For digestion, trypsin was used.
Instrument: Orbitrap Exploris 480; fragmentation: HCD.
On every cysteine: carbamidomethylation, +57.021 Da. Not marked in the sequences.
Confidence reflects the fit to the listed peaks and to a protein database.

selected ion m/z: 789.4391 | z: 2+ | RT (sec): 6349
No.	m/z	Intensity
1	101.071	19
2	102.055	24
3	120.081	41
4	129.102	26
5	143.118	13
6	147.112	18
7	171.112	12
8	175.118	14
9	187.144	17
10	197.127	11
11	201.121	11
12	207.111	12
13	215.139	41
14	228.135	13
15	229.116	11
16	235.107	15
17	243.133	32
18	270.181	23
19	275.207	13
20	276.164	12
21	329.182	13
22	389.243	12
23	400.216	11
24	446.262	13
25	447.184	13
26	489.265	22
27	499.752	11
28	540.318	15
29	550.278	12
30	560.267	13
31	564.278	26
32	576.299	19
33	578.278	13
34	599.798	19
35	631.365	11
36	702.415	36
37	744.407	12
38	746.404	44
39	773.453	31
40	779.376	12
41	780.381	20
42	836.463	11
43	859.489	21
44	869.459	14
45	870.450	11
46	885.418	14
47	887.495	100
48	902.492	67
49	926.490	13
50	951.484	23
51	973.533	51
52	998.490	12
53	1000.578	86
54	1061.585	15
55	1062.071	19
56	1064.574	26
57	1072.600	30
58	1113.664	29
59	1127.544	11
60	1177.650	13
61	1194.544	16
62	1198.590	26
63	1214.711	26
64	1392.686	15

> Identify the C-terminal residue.
It is arginine (R).

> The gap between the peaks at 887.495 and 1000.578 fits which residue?
The gap comes to 113.083. The residue that fits is leucine or isoleucine (L/I), residue mass 113.084.

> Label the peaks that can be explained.
y1 +R 175.118, y2 +T 276.164, y3 +I 389.243, y5 +EL 631.365, y6 +A 702.415, y7 +A 773.453, y8 +N 887.495, y9 +L 1000.578, y10 +L 1113.664, y11 +T 1214.711, b2 +FS 235.107, b5 +ETL 578.278, b4-18 447.184, b5-18 560.267, a2 207.111, immonium E 102.055, immonium F 120.081

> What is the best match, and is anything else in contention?
FSETLLNAAELITR
Match confidence: 90%

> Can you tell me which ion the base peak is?
The identity of the m/z 887.495 peak is y8: the last 8 residues (NAAELITR), charge 1+.

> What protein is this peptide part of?
SusD family protein (BILFYP9_03652, A0A6N2WSH8, Bacteroides intestinalis), residues 406 to 419; number of other genes with the same peptide: 4.

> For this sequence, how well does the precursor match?
Theoretical m/z 789.4303; mass error +11.1 ppm.

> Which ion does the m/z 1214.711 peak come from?
The peak at m/z 1214.711 is the ion y11, which here means the last 11 residues (TLLNAAELITR), charge 1+.